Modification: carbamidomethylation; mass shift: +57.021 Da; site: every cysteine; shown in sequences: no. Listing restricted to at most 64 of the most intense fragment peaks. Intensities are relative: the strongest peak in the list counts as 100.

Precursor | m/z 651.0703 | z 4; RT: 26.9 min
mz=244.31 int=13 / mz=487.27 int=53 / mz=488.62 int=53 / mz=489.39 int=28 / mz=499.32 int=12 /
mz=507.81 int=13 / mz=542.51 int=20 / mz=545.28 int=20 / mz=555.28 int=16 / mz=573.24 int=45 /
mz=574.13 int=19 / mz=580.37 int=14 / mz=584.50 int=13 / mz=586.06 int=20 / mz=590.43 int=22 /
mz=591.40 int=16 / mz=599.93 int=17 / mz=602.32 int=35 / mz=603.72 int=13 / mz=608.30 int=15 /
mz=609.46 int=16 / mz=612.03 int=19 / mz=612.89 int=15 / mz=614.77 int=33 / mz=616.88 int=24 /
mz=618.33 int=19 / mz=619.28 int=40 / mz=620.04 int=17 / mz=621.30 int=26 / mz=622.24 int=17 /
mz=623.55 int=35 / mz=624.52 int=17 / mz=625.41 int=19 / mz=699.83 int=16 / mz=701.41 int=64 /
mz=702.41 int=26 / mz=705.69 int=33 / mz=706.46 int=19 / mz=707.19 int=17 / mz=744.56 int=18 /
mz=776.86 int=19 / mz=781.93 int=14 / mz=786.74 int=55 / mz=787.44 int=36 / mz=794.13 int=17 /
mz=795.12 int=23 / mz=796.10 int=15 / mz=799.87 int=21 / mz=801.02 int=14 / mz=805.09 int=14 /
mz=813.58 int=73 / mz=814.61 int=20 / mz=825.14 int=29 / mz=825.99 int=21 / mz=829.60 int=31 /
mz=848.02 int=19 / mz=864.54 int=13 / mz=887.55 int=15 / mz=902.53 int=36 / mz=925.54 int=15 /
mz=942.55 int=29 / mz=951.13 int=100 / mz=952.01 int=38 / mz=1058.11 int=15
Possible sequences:
* FREMIPFAVVGSDHEYQVNGKR with a sodium ion in place of a proton (+21.982 Da) (unlocalised)	0.90
Measured neutral mass: 2600.252 Da
Peak assignments:
951.13: b16++
701.41: y6
573.24: y5
623.55: y10++
702.41: y6 isotope
586.06: b4
574.13: y5 isotope
555.28: y5-H2O
805.09: b14++
864.54: y7
507.81: b8++

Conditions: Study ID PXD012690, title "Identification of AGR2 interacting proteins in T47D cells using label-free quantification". The analysed material came from Homo sapiens. Sample details: strain: T47D; material: cell lysate pull-down eluate; medium: DMEM high glucose with 10% fetal bovine serum. Peptides were produced with trypsin as the protease. Run on LTQ Orbitrap Velos, fragmented with CID. Fragment tolerance: 0.5 m/z.